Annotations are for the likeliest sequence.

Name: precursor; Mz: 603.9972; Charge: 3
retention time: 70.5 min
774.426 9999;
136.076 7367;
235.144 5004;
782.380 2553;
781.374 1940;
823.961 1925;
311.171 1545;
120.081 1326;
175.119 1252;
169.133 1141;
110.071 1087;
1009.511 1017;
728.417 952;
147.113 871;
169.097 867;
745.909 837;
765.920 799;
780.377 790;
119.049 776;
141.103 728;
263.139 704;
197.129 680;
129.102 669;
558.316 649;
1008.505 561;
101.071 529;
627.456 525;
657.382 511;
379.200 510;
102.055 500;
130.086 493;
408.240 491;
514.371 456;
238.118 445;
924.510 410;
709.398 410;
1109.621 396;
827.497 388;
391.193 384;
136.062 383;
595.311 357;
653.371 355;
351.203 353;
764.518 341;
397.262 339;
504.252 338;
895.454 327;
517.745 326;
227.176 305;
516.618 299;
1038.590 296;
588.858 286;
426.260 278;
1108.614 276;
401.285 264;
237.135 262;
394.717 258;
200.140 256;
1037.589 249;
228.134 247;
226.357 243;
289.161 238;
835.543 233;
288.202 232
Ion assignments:
mz,ion
774.426,y13++
136.076,imm(Y)
235.144,a2
823.961,y14++
120.081,imm(F)
175.119,y1
110.071,imm(H)
745.909,y12++
765.920,y13-NH3++
263.139,b2
101.071,imm(Q)
627.456,y5
102.055,imm(E)
514.371,y4
653.371,y10++
764.518,y6
227.176,LL internal
516.618,y13+++
588.858,y9++
401.285,y3
835.543,y7
288.202,y2
Suggested sequence: YVGGQEH(+57.02)FAHLLILR (70%); or something unlisted (30%)
Neutral mass: 1808.970 Da

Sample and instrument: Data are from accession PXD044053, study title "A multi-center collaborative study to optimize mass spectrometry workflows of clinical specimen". Derived from Homo sapiens. The protein sample was treated with trypsin for digestion. Fragmentation technique: HCD.